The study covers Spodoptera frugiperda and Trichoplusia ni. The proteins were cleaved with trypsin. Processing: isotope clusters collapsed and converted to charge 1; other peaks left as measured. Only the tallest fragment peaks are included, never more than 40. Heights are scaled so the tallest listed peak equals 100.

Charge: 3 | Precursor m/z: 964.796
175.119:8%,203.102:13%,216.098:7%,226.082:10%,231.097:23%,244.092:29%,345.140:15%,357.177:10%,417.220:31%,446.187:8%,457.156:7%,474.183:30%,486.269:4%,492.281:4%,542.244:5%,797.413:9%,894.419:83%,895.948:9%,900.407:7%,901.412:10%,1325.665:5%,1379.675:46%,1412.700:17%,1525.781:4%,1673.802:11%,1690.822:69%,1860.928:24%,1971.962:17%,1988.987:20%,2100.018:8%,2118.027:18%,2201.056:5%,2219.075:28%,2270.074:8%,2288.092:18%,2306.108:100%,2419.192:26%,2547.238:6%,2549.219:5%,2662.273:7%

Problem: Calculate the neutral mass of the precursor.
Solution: M = (m/z − 1.00728) × 3 = 2891.366 Da.

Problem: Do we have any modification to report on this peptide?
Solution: No reportable modification.

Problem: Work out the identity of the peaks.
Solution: [(175.12, "y1+"), (417.22, "y3+"), (894.42, "y7+"), (1379.68, "y11+"), (1690.82, "y14+"), (1860.93, "y16+"), (1988.99, "y17+"), (2118.03, "y18+"), (2219.08, "y19+"), (2306.11, "y20+"), (2419.19, "y21+"), (2662.27, "y23+"), (231.10, "b2+"), (345.14, "b3+"), (474.18, "b4+"), (1673.80, "y14-NH3+"), (1971.96, "y17-NH3+"), (2100.02, "y18-H2O+"), (2201.06, "y19-H2O+"), (2288.09, "y20-H2O+"), (457.16, "b4-NH3+"), (203.10, "a2+"), (446.19, "a4+"), (216.10, "internal EN-CO"), (226.08, "internal EN-H2O"), (244.09, "internal EN"), (357.18, "internal NEI"), (486.27, "internal DTLR")]

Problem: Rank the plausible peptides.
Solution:
1) TENEISTEQAVPVDTLRDPQHDNQR (0.99)

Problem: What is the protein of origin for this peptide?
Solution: Cytochrome b-c1 complex subunit Rieske, mitochondrial (LOC118273531, A0A650AV40, Spodoptera frugiperda), residues 177 to 201.

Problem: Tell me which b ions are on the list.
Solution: b2, b3 and b4.